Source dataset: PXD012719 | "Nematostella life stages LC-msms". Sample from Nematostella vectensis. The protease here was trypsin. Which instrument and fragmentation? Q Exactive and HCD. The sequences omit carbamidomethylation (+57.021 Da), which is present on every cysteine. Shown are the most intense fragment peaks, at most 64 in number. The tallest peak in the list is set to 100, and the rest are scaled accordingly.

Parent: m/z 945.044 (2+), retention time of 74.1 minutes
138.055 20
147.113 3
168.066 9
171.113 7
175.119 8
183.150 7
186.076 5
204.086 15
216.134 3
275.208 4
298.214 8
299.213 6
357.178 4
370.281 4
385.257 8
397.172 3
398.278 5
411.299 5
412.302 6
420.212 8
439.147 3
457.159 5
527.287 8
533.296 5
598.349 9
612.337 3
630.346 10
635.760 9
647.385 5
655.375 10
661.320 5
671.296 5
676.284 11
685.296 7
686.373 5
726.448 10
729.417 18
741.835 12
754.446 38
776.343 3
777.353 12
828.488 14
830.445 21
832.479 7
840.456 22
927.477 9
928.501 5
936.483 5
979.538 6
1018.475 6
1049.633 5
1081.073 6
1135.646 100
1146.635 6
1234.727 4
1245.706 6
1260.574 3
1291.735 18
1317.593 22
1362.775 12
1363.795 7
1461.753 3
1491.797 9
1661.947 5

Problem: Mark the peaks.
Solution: internal VA = 171.113, y1 = 175.119, b3 = 299.213, internal VEAG = 357.178, a4 = 370.281, y3 = 385.257, b4 = 398.278, b6 = 598.349, b7 = 655.375, y6 = 686.373, a8 = 726.448, b8 = 754.446, y8 = 840.456, b11 = 1049.633, y11 = 1135.646, y12 = 1234.727, y13 = 1291.735, y14 = 1362.775, y15 = 1491.797, y17 = 1661.947

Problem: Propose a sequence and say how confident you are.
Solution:
- KVAVEAGVPVVPGTAEPIR: very strong

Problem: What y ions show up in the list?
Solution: y1, y3, y6, y8, y11, y12, y13, y14, y15 and y17.

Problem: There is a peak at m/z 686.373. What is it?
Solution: mz=686.373; ion=y6; description=the last 6 residues (TAEPIR), charge 1+

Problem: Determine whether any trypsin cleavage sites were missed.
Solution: Yes, 1; the enzyme did not cut after K1.

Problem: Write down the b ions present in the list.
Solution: b3, b4, b6, b7, b8 and b11.